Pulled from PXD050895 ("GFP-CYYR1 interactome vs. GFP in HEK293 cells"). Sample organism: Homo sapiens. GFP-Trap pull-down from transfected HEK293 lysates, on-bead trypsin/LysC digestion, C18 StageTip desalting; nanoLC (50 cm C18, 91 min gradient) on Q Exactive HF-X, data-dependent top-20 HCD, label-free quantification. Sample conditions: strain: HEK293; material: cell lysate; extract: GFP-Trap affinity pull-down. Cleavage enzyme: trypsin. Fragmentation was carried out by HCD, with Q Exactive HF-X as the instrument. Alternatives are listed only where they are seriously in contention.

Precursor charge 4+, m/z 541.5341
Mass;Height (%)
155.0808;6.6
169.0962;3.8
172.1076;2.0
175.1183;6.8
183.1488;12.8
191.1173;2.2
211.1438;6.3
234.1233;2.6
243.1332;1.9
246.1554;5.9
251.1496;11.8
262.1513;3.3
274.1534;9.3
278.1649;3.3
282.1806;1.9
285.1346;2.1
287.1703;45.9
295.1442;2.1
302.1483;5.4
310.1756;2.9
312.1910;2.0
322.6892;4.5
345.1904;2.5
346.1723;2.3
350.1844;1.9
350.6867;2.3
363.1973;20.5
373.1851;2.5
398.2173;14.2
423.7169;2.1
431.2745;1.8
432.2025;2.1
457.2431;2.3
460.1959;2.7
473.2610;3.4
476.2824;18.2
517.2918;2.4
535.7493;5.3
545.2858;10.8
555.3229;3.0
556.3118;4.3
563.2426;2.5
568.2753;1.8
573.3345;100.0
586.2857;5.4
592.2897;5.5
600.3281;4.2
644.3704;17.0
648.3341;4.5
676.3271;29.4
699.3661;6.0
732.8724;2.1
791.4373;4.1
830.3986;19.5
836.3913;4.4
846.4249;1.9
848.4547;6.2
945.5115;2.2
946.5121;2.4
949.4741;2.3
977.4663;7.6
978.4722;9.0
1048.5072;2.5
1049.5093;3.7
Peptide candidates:
1. KIGDQEFDHLPALLEFYK (prob. 90%)
Theoretical neutral mass: 2162.1048 Da
Precursor mass error: +1.1 ppm
Share of listed intensity explained: 16%
Bond coverage: 7 of 17
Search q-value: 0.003
Protein match: Crk-like protein (CRKL, P46109)
Position in protein: 72-89
Species: Homo sapiens
Precursor neutral mass: 2162.107 Da
Specificity: one end was not made by the enzyme
Order not shown by the fragments: K1-H9, P11-A12, Y17-K18
Peak labels: 282.1806: b3-NH3; 285.1346: y4-NH3 2+; 310.1756: y2; 350.1844: y5 2+; 398.2173: y6-NH3 2+; 457.2431: y3; 535.7493: b9 2+; 568.2753: y4-H2O; 586.2857: y4; 592.2897: b10 2+; 676.3271: b12 2+; 699.3661: y5; 732.8724: b13 2+